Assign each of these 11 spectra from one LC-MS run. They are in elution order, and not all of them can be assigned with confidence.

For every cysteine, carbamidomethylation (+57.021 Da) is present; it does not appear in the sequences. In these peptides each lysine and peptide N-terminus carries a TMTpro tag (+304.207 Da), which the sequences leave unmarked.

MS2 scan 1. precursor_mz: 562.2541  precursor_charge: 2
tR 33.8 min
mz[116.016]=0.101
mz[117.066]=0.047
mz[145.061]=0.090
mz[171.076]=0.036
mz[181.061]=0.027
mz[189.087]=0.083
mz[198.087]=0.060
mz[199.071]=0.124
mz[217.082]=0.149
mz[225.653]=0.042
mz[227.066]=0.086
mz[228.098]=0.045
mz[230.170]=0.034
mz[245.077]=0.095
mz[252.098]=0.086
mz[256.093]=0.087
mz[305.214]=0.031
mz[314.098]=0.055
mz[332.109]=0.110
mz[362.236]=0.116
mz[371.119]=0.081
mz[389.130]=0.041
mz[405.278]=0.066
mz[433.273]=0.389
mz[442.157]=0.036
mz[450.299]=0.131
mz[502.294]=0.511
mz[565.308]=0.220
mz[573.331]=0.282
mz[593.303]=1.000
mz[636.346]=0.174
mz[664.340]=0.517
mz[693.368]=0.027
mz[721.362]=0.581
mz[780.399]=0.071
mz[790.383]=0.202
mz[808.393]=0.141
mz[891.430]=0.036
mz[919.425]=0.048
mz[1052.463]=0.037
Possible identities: not identified

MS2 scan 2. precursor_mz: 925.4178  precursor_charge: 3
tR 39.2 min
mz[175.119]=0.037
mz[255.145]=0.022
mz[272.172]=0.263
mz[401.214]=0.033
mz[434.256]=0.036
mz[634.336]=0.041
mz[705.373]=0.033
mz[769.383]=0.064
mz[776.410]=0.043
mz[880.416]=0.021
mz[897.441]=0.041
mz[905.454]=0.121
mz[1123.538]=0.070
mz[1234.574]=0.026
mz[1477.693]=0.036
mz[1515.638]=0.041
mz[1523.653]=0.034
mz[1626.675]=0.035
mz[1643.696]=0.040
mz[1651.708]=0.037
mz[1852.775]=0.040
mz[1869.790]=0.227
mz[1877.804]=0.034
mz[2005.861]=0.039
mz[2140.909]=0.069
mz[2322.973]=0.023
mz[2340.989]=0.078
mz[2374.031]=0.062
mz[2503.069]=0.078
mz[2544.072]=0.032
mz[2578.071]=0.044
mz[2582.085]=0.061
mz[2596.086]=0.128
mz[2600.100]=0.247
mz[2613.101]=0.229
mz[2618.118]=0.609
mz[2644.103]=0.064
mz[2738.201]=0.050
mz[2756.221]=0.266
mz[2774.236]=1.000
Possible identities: unassigned

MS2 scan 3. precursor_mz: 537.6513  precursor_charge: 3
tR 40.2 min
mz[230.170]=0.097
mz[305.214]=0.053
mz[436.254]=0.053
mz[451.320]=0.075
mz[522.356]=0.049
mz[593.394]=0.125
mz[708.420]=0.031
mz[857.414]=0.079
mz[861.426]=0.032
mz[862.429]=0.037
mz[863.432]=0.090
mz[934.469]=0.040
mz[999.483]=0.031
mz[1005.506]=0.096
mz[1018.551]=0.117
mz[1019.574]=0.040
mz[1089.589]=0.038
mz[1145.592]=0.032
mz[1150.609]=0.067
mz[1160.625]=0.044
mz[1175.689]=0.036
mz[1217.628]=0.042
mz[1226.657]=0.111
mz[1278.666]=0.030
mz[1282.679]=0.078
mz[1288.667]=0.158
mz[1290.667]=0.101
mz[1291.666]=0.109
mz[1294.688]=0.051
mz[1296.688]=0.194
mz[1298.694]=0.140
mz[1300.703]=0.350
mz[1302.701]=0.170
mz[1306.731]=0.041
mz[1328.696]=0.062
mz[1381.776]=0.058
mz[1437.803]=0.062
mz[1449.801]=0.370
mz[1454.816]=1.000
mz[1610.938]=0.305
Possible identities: unidentified

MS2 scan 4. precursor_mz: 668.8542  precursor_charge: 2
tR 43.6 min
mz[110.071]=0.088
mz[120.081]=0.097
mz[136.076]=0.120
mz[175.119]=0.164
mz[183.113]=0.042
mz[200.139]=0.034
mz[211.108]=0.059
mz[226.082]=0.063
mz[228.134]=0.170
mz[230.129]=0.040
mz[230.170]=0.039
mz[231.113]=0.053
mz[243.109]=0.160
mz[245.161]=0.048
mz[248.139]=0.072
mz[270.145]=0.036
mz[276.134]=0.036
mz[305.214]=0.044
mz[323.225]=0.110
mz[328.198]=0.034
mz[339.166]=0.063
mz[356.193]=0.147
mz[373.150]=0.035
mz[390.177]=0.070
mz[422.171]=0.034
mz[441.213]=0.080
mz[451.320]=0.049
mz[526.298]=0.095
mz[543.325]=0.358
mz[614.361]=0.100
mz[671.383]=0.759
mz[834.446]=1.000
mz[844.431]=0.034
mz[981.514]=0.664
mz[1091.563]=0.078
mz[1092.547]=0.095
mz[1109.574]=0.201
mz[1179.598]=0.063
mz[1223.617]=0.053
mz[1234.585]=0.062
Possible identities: none found

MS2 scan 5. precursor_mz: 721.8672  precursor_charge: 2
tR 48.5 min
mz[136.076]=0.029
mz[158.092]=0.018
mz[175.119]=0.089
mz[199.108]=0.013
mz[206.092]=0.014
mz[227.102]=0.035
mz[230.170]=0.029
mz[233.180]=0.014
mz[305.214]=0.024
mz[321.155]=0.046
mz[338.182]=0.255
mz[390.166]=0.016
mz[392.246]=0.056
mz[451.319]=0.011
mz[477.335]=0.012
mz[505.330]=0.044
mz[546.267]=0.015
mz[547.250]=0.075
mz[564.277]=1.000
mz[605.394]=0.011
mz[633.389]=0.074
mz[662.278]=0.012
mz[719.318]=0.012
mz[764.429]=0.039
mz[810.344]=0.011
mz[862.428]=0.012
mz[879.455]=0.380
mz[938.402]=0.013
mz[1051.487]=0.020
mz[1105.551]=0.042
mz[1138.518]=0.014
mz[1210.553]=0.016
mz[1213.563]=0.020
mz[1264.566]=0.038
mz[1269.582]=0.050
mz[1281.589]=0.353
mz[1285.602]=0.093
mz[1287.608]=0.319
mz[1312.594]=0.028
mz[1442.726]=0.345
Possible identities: unassigned

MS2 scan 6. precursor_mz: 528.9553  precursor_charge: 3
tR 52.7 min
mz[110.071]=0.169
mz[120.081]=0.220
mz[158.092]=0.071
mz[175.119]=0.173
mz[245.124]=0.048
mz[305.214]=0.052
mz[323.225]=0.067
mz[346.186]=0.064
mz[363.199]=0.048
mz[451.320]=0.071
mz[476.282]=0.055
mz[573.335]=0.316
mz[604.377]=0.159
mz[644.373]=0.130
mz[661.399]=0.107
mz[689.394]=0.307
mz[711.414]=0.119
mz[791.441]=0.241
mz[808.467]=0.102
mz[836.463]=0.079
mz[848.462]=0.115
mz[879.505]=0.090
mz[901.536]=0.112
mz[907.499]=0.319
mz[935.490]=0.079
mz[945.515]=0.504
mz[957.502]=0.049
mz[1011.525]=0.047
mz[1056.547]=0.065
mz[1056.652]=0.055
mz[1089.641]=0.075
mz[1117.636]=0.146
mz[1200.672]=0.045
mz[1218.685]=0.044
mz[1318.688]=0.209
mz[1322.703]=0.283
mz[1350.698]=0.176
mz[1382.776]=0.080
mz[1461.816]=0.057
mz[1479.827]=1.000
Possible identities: unknown

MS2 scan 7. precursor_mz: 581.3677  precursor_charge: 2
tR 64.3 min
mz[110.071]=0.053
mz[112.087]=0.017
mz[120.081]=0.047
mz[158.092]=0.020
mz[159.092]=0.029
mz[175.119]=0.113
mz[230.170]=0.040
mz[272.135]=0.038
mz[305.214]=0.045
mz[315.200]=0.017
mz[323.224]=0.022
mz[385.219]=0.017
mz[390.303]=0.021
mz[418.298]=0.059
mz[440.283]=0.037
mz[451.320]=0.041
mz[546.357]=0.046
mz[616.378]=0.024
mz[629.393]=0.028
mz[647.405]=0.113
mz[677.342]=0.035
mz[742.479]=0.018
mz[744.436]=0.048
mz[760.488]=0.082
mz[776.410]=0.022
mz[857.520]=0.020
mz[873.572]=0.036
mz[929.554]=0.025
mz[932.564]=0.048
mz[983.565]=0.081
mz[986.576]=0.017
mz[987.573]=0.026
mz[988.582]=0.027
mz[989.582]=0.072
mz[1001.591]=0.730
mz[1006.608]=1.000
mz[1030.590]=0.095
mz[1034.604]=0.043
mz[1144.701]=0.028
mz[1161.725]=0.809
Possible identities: {"LQTLLNR": "45%", "LQTILNR": "45%"}
The I/L forms fit the peaks equally well.
Fragment annotation for the leading candidate: 175.12 y1; 616.38 y5; 744.44 y6; 418.30 b1; 546.36 b2; 647.41 b3; 760.49 b4; 873.57 b5; 158.09 y1-NH3; 272.14 y2-NH3; 385.22 y3-NH3; 629.39 b3-H2O; 742.48 b4-H2O; 390.30 a1; 1161.73 precursor; 112.09 imm R-NH3; 305.21 cleaved tag

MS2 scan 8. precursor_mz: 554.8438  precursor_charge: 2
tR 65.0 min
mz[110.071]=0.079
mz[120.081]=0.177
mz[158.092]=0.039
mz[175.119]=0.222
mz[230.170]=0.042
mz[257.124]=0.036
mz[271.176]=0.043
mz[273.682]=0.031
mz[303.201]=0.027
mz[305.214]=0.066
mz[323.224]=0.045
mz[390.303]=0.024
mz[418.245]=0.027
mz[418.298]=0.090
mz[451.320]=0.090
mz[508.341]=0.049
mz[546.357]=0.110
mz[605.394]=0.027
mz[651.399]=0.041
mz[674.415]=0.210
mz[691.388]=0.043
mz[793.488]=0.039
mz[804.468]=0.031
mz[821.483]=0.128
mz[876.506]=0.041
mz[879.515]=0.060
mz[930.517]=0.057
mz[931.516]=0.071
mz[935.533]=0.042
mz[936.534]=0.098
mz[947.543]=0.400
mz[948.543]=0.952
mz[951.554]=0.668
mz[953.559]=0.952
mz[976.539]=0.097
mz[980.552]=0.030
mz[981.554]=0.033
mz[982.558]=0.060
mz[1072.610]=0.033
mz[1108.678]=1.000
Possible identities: none found

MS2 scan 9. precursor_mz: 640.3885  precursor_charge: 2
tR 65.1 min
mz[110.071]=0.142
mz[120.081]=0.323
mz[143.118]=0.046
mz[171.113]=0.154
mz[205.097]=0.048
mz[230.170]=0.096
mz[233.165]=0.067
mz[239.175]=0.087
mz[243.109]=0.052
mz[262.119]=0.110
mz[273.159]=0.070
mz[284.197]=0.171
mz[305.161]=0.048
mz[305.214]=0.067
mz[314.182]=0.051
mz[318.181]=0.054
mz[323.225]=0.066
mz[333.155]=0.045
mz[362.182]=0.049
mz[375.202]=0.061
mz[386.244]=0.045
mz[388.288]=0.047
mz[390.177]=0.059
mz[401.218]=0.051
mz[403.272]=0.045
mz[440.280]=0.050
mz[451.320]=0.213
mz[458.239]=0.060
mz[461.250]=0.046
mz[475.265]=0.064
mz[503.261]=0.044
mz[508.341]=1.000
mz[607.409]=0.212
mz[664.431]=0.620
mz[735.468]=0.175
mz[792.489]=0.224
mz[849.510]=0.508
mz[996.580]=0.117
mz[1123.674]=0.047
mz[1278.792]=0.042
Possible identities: unassigned

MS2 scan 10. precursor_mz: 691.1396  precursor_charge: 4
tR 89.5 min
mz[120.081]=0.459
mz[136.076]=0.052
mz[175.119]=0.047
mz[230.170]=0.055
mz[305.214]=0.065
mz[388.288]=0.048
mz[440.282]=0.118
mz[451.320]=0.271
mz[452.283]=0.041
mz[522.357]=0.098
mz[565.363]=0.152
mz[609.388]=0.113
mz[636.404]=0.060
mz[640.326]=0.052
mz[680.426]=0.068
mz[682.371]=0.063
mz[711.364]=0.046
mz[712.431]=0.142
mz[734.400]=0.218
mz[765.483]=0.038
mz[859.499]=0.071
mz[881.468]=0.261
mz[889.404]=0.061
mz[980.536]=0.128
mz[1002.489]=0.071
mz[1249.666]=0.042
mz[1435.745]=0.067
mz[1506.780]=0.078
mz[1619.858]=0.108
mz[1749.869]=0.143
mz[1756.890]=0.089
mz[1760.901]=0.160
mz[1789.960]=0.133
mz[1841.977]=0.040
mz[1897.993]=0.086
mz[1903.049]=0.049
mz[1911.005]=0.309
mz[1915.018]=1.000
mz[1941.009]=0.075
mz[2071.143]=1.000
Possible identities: not identified

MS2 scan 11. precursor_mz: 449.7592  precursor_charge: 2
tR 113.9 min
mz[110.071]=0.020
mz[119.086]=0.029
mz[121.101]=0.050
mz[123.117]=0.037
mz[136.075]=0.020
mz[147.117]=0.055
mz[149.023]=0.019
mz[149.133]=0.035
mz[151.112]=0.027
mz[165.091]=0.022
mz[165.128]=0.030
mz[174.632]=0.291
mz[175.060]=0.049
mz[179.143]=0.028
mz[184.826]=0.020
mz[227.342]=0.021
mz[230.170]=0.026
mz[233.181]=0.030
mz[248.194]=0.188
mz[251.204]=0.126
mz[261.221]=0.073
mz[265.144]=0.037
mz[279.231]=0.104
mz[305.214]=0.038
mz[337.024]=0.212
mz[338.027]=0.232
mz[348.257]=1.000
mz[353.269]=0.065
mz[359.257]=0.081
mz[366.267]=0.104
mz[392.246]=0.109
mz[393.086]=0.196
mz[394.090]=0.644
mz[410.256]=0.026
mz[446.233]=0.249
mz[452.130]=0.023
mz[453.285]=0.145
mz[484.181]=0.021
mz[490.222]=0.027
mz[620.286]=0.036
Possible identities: unidentified

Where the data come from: Biological source: Rattus norvegicus. Digestion of the proteins employed trypsin. Data acquired on Q Exactive HF.